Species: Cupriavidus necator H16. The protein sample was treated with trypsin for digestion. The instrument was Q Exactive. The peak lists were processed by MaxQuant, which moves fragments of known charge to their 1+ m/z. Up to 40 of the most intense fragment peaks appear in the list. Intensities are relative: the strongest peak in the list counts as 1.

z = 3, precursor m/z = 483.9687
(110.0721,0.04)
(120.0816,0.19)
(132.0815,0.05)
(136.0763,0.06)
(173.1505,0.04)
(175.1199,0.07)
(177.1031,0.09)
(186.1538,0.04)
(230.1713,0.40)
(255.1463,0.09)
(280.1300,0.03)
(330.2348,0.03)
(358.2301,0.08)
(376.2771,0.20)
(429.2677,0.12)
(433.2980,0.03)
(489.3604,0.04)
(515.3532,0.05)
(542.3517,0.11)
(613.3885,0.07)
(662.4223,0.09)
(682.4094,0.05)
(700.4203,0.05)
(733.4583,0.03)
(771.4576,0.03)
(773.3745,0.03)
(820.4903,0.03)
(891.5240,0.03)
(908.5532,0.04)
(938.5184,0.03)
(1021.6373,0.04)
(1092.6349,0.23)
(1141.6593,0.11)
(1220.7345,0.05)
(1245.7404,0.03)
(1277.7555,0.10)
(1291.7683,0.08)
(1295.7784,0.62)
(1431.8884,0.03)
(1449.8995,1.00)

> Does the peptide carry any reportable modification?
Yes, report a TMT 6/10/11-plex tag on the N-terminus and a TMT 6/10/11-plex tag on K9.

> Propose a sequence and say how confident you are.
  [TMT6plex]-QALASAFRK[TMT6plex] [99%]

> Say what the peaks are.
Imm-F (120.0816); cleaved tag (230.1713); a1 (330.2348); b1 (358.2301); y1 (376.2771); b2 (429.2677); y2-NH3 (515.3532); b3 (542.3517); b4 (613.3885); y3-NH3 (662.4223); b5-H2O (682.4094); b5 (700.4203); y4-NH3 (733.4583); b6 (771.4576); y5-NH3 (820.4903); y6-NH3 (891.5240); y6 (908.5532); y7 (1021.6373); p (1449.8995)

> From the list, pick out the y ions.
y1, y6 and y7.